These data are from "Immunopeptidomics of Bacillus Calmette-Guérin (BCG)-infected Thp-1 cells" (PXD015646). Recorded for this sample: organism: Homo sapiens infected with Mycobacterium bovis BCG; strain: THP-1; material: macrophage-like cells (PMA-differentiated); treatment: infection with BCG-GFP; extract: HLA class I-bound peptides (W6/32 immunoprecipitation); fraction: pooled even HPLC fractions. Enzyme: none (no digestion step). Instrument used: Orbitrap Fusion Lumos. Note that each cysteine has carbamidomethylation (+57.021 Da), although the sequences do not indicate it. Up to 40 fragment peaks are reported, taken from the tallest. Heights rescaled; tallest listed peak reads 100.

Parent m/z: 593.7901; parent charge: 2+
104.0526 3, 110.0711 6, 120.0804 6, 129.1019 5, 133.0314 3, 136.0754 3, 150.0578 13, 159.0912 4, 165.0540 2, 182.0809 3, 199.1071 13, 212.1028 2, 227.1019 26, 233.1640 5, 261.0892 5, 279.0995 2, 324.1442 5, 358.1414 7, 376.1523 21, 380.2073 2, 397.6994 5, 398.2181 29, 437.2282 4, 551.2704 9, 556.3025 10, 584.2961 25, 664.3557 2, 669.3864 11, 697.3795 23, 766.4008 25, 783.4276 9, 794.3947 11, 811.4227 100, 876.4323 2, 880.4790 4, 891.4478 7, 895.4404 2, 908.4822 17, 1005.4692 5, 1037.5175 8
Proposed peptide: FLHWINPEM
ID confidence: very high, 99%
Mods: none
Molecular formula: C57H79N13O13S
Calculated mass: 1185.5641 Da
Precursor error: +1.3 ppm
Share of listed intensity explained: 88%
Source protein: Protein SPATA31F3 (SPATA31F3, A6NFA0)
Residues the ladder does not order: F1-H3
Peaks accounted for:
Imm-M: 104.0526
Imm-H: 110.0711
Imm-F: 120.0804
y1+: 150.0578
Imm-W: 159.0912
internal PE-CO: 199.1071
internal NP: 212.1028
internal PE: 227.1019
a2+: 233.1640
y2-H2O+: 261.0892
y2+: 279.0995
internal HW: 324.1442
y3-H2O+: 358.1414
y3+: 376.1523
b3-H2O+: 380.2073
b6-NH3++: 397.6994
b3+: 398.2181
internal LHW: 437.2282
internal HWIN: 551.2704
a4+: 556.3025
b4+: 584.2961
a5+: 669.3864
b5+: 697.3795
a6+: 783.4276
b6-NH3+: 794.3947
b6+: 811.4227
a7+: 880.4790
b7-NH3+: 891.4478
b7+: 908.4822
b8+: 1037.5175